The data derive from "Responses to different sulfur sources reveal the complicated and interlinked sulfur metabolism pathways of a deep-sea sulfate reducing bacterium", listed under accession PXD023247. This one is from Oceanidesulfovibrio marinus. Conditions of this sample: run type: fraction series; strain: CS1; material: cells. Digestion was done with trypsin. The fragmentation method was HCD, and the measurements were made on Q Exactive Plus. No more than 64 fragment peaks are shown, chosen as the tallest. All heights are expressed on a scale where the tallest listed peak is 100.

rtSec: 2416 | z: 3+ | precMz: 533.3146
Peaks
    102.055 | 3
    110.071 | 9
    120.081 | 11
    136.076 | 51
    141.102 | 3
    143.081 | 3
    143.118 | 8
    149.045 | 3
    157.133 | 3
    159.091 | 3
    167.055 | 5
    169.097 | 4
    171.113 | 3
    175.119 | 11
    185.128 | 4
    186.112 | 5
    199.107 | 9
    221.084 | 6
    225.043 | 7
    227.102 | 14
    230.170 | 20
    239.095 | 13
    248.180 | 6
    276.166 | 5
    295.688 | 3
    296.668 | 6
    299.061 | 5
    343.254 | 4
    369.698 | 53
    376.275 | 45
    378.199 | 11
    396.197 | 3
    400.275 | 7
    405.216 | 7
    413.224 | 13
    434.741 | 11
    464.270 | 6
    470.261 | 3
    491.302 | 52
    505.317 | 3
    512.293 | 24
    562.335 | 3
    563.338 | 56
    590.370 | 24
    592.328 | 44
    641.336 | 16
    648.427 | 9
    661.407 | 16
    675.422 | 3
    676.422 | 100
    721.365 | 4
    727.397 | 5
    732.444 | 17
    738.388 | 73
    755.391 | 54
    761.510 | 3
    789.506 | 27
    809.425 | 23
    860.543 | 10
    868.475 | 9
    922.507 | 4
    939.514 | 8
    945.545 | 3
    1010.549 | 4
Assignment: [TMT6plex]-LGYLIAPEVHTR
Confidence: firm
PTMs: a TMT 6/10/11-plex tag on the N-terminus
Formula: C71[13C]4H121N18[15N]O19
Calculated monoisotopic mass: 1596.9191 Da
Precursor error: +1.8 ppm
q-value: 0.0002
Observed mass: 1596.922 Da
Residues whose order the peaks leave open: none
Ion assignments:
175.12 y1
276.17 y2
413.22 y3
512.29 y4
641.34 y5
738.39 y6
369.70 y6^2
809.43 y7
405.22 y7^2
922.51 y8
343.25 b1
400.28 b2
563.34 b3
676.42 b4
789.51 b5
860.54 b6
396.20 y3-17
721.37 y6-17
648.43 a4
761.51 a5
141.10 internal-AP-28
157.13 internal-IA-28
169.10 internal-AP
185.13 internal-IA
199.11 internal-PE-28
227.10 internal-PE
102.06 imm E
110.07 imm H
136.08 imm Y
230.17 cleaved tag
Probably co-isolated: [TMT6plex]-YAQYLAAVDK[TMT6plex] (3+), giving y1 376.28, b2 464.27, y2 491.30, y3 590.37, b3 592.33, y4 661.41, y5 732.44, b4 755.39, b5 868.48, b6 939.51, b7 1010.55